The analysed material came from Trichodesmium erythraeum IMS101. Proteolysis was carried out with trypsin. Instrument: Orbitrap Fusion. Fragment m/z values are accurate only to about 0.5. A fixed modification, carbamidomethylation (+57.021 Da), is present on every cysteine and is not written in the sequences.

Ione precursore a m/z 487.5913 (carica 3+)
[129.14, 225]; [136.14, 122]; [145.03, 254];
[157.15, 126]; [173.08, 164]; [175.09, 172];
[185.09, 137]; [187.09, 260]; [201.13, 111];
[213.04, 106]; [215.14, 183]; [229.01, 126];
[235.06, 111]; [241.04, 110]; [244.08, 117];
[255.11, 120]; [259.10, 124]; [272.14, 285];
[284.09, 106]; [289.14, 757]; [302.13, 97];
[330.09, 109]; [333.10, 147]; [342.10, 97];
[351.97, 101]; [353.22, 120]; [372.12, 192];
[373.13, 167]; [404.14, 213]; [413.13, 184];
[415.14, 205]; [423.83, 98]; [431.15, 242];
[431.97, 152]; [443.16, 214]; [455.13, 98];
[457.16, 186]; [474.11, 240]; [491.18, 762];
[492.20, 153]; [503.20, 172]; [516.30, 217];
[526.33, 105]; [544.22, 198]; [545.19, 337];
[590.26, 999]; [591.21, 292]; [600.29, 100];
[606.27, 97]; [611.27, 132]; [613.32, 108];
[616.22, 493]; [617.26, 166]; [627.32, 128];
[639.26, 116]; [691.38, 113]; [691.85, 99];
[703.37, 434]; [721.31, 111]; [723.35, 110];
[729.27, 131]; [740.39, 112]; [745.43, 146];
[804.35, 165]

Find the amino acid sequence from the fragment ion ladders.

Neutral mass 1459.752 Da (precursor m/z 487.5913, 3+).

y ions read from the C-terminal end; the starting point is water plus a proton (19.018):
y1 175.09: +156.07 = R
y2 289.14: +114.05 = N
y3 404.14: +115.00 = D
y4 491.18: +87.04 = S
y5 590.26: +99.08 = V
y6 703.37: +113.11 = L/I
y7 804.35: +100.98 = T
The whole peptide (MH+) lies 656.41 above the last y ion, matching a gap, not read here

b ladder as read from the N-terminus, with a proton (1.007) as the base:
b2 173.08: +172.07 = a gap that fits A + T, or D + G (order open)
b3 302.13: +129.05 = E
b4 431.15: +129.02 = E
b5 544.22: +113.07 = L/I

The complement of y 804.35 lies 113.20 from b 544.22: L/I

Combined: <gap 172.07>EELLTLVSDNR. These steps give only the mass of each gap. L is written for L/I.

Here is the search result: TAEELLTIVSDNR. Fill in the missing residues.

- TA: calculated 172.085, observed 172.07
Peptide mass: 1459.752 Da (calculated).

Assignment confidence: very high
Identified fragments: 145.03 [a2 or y2++], 173.08 [b2], 175.09 [y1], 272.14 [y2-NH3], 284.09 [b3-H2O], 289.14 [y2], 302.13 [b3], 404.14 [y3], 413.13 [b4-H2O], 431.15 [b4], 491.18 [y4], 492.20 [y4 isotope], 544.22 [b5], 590.26 [y5], 591.21 [y5 isotope], 703.37 [y6], 740.39 [b7-H2O], 804.35 [y7]